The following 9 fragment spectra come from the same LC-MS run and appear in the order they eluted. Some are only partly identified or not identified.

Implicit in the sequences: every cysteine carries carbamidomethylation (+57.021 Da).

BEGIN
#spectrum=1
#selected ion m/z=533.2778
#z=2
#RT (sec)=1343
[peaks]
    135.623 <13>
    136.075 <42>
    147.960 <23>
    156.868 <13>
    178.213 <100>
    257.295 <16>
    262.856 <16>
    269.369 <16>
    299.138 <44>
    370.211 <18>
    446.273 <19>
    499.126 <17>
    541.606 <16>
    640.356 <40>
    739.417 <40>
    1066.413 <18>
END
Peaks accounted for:
446.273 → y3
640.356 → y5
739.417 → y6
370.211 → y6++
299.138 → a2
136.075 → Y immonium
Possible identities: {"YYVGHKGK[GG]": "45%", "YYVGHK[GG]GK": "40%"}
Localization is not certain.

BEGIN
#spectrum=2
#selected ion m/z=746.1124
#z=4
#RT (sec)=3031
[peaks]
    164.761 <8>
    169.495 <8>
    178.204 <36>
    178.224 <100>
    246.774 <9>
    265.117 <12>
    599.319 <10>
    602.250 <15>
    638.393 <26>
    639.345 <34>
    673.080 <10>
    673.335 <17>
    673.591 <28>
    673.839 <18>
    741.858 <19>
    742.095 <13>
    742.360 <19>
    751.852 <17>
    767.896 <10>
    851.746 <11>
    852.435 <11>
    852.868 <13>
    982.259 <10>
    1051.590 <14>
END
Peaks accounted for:
638.393 → y6
1051.590 → y10
639.345 → y12++
673.080 → y24++++
751.852 → b12++
852.868 → b14++
852.435 → y15-H2O++
265.117 → a2
741.858 → p-NH3++++
673.335 → y24++++ iso1
673.591 → y24++++ iso2
673.839 → y24++++ iso3
Possible identities: {"YEHANDDKSSLK[GG]SDPEGENIHAGLLK": "40%", "YEHANDDK[GG]SSLKSDPEGENIHAGLLK": "20%"}
Localization is not certain.

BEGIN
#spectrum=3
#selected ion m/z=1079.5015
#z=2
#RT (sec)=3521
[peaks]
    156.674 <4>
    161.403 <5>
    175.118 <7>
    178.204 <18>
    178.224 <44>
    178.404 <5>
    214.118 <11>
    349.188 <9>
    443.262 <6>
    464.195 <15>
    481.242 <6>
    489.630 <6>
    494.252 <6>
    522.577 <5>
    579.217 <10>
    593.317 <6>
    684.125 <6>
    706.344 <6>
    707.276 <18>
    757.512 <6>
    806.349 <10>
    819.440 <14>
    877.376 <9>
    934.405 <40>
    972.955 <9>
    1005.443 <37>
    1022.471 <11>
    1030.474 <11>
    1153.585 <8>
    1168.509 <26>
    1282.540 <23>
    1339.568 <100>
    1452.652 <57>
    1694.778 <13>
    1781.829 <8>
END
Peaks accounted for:
175.118 → y1
464.195 → y3
579.217 → y4
707.276 → y5
806.349 → y6
877.376 → y7
934.405 → y8
1005.443 → y9
1168.509 → y10
1282.540 → y11
1339.568 → y12
1452.652 → y13
1694.778 → y14
1781.829 → y15
972.955 → y16++
214.118 → b3
706.344 → b6
819.440 → b7
1153.585 → b10
443.262 → int(SK[GG]L)
Possible identities: {"AAAYSK[GG]LGNYAGAVQDCER": "99%"}

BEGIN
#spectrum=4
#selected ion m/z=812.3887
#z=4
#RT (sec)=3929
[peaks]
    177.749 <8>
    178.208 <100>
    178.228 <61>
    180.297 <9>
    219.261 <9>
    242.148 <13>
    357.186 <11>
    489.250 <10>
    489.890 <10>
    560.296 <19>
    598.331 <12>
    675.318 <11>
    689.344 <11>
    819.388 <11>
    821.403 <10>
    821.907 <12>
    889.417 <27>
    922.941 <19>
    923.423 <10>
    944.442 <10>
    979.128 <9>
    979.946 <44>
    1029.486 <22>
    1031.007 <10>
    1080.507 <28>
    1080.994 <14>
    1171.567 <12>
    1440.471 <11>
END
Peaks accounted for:
489.250 → y3
560.296 → y4
689.344 → y5
889.417 → y7
821.403 → y14++
979.946 → y17++
1029.486 → y18++
242.148 → b2
598.331 → b4
1080.507 → b18++
1171.567 → b9-H2O
821.907 → y14++ iso1
Possible identities: {"IQNK[GG]PYTETVDSDGRPDEVVAEEAWQR": "90%"}

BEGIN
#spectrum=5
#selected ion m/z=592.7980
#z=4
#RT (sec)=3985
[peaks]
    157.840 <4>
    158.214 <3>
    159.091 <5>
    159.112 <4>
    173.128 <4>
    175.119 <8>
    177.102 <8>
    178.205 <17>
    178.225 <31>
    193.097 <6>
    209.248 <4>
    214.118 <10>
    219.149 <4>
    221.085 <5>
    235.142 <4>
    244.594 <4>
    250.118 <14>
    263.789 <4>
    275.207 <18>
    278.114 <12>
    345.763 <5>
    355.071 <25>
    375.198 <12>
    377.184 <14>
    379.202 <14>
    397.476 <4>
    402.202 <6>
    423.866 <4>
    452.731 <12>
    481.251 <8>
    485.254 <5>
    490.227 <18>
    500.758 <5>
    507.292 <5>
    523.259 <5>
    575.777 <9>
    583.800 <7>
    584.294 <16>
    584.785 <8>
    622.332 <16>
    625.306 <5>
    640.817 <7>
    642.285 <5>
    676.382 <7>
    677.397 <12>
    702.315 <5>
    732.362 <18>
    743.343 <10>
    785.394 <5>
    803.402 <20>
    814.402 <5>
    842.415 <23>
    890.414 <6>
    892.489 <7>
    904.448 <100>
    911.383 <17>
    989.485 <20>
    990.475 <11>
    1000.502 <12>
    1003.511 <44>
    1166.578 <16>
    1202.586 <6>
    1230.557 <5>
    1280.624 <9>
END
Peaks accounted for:
175.119 → y1
375.198 → y3
490.227 → y4
732.362 → y5
803.402 → y6
402.202 → y6++
904.448 → y7
452.731 → y7++
1003.511 → y8
1166.578 → y9
583.800 → y9++
1280.624 → y10
640.817 → y10++
622.332 → b7
785.394 → b8
842.415 → b9
989.485 → b10
1202.586 → b12
214.118 → int(VN)
250.118 → int(NY-CO)
278.114 → int(NY)
377.184 → int(VNY)
Possible identities: {"VAGHSLGYGFVNYVTAK[GG]DAER": "99%"}

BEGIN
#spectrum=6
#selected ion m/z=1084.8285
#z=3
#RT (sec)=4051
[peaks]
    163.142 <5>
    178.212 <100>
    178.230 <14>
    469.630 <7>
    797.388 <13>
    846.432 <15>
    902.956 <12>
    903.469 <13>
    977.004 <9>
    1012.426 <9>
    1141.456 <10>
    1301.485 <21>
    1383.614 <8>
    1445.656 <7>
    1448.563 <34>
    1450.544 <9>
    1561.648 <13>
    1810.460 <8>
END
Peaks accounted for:
1012.426 → y8
1141.456 → y9
1301.485 → y10
1448.563 → y11
1561.648 → y12
846.432 → b13++
902.956 → b14++
Possible identities: {"TVYCNVHK[GG]HEPLVLFCESCDTLTCR": "60%"}

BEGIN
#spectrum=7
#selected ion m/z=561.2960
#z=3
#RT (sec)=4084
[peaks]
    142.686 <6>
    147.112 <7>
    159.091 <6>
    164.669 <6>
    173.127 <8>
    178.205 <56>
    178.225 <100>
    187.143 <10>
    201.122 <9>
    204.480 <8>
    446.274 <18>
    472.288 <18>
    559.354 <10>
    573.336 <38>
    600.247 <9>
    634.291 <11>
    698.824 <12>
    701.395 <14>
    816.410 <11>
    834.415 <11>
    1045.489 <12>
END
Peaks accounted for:
472.288 → y4
573.336 → y5
701.395 → y6
834.415 → b6
816.410 → b6-H2O
Possible identities: {"K[GG]PMLYSFQTSLPR": "90%"}

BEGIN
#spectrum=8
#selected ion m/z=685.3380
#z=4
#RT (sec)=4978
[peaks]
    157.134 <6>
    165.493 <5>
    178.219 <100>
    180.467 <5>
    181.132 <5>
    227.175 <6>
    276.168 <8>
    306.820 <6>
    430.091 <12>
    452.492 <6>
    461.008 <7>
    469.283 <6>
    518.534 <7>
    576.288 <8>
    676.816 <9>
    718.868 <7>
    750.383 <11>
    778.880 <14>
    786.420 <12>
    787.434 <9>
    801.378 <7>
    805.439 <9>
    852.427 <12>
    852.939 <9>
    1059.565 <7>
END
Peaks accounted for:
276.168 → y2
576.288 → y4
786.420 → y6
750.383 → y11++
778.880 → y12++
852.427 → y13++
Possible identities: {"YSDGSIALDIFGPQK[GG]MDPIYHTR": "90%"}

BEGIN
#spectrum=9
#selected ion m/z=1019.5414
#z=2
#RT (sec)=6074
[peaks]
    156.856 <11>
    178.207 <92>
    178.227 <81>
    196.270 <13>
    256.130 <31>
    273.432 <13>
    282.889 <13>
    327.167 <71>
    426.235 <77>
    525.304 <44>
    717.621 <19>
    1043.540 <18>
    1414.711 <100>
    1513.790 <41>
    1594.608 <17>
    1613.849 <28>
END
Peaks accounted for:
1414.711 → y10
1513.790 → y11
256.130 → b3
327.167 → b4
426.235 → b5
525.304 → b6
Possible identities: {"[Acetyl]-AAAAVVVPAEWIK[GG]NWEK": "55%", "[Acetyl]-AAAAVVVPAEWIKNWEK[GG]": "35%"}
Localization is not certain.

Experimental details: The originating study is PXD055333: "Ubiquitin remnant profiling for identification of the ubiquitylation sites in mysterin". Source organism: Homo sapiens. Sample details: strain: HEK293T; material: cells; genotype: mysterin RING finger mutant (H4014N) overexpression; extract: K-ε-GG ubiquitin remnant peptide enrichment. The digestion used trypsin. Mass spectrometer Orbitrap Fusion Lumos, fragmentation HCD.